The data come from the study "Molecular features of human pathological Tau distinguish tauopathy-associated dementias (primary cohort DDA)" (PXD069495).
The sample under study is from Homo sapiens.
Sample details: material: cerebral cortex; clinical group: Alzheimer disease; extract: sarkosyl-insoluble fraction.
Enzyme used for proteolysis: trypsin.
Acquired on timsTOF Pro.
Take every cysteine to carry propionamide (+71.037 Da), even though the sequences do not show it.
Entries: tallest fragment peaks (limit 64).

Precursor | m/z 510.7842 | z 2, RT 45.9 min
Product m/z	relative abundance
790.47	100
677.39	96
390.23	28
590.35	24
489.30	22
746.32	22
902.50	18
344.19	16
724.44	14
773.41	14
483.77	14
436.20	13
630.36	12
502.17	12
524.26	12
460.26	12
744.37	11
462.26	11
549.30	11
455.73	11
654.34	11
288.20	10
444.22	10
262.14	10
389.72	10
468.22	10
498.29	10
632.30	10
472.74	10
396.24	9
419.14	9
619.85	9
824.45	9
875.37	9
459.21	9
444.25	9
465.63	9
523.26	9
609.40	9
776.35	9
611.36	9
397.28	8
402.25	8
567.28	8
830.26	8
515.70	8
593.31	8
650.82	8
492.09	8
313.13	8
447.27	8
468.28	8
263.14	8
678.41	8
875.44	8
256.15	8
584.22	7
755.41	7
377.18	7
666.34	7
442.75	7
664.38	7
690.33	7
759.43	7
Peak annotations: y2 = 262.14 | y3 = 390.23 | int(TVKD) = 444.25 | y8²⁺ = 460.26 | y4 = 489.30 | y5 = 590.35 | y6 = 677.39 | b7 = 759.43 | y7 = 790.47
Proposed sequence: TELSTVKDK (99%)
Modified residues: none
Monoisotopic mass: 1019.5499 Da
Precursor error: +3.9 ppm
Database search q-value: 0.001
Protein match: Early endosome antigen 1 (EEA1, Q15075)
Species: Homo sapiens
Peptide ends: one end was not made by the enzyme
Residues the ladder does not order: D8-K9